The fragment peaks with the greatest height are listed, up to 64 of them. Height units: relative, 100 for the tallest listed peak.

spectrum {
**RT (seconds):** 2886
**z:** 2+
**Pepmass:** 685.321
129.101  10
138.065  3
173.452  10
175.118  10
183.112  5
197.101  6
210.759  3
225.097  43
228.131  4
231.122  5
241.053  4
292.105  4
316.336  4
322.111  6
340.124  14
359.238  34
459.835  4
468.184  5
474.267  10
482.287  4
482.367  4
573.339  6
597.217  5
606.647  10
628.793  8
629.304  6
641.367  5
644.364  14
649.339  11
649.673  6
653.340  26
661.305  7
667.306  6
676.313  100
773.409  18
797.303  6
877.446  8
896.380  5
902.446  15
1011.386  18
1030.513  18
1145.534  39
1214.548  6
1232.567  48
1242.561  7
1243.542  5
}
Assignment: HSDQEEAVDIAR
How sure: secure, 99%
Molecular formula: C55H88N18O23
Theoretical neutral mass: 1368.6270 Da
Bond coverage: 10 of 11
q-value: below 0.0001
Neutral mass: 1368.627 Da
Order not shown by the fragments: I10-A11
Peak labels: {"175.118": "y1", "197.101": "a2", "225.097": "b2", "322.111": "b3-18", "340.124": "b3", "359.238": "y3", "468.184": "b4", "474.267": "y4", "573.339": "y5", "597.217": "b5", "644.364": "y6", "676.313": "p-18^2+", "773.409": "y7", "797.303": "b7", "896.380": "b8", "902.446": "y8", "1011.386": "b9", "1030.513": "y9", "1145.534": "y10", "1214.548": "y11-18", "1232.567": "y11"}

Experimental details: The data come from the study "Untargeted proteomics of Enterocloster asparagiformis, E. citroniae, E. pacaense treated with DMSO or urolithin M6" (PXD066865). Anaerobic cultures treated 4 h with 50 µM urolithin M6 or DMSO; cells pelleted, PBS-washed, sonicated in Tris/NaCl lysis buffer with protease inhibitors; soluble proteins analysed by untargeted LC-MS/MS on an Orbitrap Fusion. Enzymatic digestion was performed using trypsin. The experiment used Orbitrap Fusion as its mass spectrometer.